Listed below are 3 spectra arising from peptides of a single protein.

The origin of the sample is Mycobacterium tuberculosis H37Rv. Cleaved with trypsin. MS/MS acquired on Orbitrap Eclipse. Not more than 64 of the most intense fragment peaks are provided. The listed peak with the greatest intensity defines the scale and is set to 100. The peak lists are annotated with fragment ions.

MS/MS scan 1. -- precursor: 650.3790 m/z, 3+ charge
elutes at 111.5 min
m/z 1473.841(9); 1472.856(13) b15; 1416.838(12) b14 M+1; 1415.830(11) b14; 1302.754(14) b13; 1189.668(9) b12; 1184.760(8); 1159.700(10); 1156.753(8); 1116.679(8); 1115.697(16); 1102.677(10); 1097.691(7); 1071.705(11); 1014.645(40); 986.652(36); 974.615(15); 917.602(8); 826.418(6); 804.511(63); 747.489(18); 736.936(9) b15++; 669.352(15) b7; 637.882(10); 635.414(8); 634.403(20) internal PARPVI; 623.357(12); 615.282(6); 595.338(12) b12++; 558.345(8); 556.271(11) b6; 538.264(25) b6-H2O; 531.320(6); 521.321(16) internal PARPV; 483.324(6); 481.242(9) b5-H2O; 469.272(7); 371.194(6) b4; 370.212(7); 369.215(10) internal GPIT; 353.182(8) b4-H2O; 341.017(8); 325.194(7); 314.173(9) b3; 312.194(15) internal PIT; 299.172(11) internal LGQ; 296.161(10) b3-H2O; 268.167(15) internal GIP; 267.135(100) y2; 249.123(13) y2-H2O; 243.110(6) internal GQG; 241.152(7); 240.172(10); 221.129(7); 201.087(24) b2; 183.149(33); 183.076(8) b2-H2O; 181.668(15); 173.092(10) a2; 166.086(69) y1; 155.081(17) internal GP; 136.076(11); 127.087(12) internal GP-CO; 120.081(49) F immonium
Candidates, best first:
- EALGQGIPARPVIIGPITF 0.99

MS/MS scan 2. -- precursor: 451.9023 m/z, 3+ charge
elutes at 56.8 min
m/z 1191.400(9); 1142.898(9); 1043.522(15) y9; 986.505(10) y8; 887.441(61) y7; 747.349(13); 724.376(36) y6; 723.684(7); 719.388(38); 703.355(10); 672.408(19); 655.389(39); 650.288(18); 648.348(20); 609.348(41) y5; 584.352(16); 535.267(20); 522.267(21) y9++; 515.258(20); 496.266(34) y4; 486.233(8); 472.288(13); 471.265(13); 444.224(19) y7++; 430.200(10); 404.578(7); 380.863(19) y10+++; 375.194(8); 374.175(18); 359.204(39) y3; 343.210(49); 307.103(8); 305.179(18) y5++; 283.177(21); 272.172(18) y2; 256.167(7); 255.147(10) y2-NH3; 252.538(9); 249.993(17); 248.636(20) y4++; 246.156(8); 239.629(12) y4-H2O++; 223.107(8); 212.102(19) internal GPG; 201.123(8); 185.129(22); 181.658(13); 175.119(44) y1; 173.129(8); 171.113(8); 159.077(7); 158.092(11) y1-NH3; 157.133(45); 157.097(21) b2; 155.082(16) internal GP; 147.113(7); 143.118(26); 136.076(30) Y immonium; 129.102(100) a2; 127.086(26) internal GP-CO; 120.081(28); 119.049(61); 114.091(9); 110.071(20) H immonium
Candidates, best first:
- GVGPGVYDIHSPR 0.99

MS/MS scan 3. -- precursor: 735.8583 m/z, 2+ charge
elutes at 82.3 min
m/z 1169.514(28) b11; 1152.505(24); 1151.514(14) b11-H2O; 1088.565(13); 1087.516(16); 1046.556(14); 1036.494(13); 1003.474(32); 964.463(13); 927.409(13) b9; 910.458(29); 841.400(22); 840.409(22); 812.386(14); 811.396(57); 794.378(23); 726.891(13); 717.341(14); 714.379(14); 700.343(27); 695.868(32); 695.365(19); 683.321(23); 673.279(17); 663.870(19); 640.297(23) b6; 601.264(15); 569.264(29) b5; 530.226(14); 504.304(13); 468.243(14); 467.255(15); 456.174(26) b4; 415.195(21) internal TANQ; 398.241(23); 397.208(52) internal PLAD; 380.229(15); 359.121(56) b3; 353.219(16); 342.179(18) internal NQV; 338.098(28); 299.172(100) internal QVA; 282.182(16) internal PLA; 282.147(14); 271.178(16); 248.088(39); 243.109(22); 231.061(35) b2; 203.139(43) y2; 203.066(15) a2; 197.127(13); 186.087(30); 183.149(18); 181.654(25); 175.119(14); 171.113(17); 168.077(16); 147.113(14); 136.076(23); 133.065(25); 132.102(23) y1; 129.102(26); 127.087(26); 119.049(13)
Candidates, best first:
- DDQPLADTANQVAL 0.99

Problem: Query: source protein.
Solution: 5-methyltetrahydropteroyltriglutamate--homocysteine methyltransferase (metE, P9WK07).

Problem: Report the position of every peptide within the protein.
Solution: EALGQGIPARPVIIGPITF (150-168), DDQPLADTANQVAL (572-585), GVGPGVYDIHSPR (691-703).

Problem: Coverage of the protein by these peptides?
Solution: 46 out of 759 residues (6%).